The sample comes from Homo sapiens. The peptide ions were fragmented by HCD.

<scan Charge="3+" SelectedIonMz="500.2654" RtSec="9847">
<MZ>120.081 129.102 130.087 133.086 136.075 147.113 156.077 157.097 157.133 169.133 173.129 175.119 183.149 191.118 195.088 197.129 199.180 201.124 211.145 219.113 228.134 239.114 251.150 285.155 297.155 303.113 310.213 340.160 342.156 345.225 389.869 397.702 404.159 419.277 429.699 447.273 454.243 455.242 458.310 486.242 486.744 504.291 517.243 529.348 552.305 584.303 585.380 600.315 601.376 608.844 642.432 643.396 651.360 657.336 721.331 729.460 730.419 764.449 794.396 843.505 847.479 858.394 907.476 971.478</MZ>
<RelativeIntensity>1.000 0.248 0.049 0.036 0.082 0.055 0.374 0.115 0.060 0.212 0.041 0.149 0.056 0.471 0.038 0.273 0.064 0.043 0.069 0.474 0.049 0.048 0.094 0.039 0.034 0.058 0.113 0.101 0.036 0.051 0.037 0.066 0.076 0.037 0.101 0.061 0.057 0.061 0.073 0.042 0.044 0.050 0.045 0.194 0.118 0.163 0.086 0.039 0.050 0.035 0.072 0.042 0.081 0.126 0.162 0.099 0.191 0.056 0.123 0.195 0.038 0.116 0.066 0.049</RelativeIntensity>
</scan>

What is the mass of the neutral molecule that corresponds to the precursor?
1497.774 Da, the result of (m/z minus 1.00728) times 3.

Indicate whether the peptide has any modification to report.
Yep: oxidation on M12.

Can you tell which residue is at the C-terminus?
It is histidine (H).

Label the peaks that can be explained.
  156.077 y1 +H
  303.113 y2 +M(ox)
  404.159 y3 +T
  517.243 y4 +I
  721.331 y6 +GF
  858.394 y7 +H
  429.699 y7++
  971.478 y8 +L
  486.242 y8++
  584.303 y10++ +PV
  389.869 y10+++
  219.113 b2 +FA
  239.114 y2-CH4SO
  340.160 y3-CH4SO
  600.315 y5-CH4SO
  657.336 y6-CH4SO
  794.396 y7-CH4SO
  397.702 y7-CH4SO++
  907.476 y8-CH4SO
  454.243 y8-CH4SO++
  552.305 y10-CH4SO++
  191.118 a2
  169.133 PV-CO internal
  183.149 LP-CO internal
  195.088 HG internal
  197.129 PV internal
  211.145 LP internal
  251.150 LH internal
  310.213 LPV internal
  342.156 HGF internal
  447.273 PVLH internal
  455.242 LHGF internal
  504.291 PVLHG internal
  651.360 PVLHGF internal
  120.081 immonium F
  486.744 y8++ isotope

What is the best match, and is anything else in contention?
{"FALPVLHGFITM(ox)H": "very high, 99%"}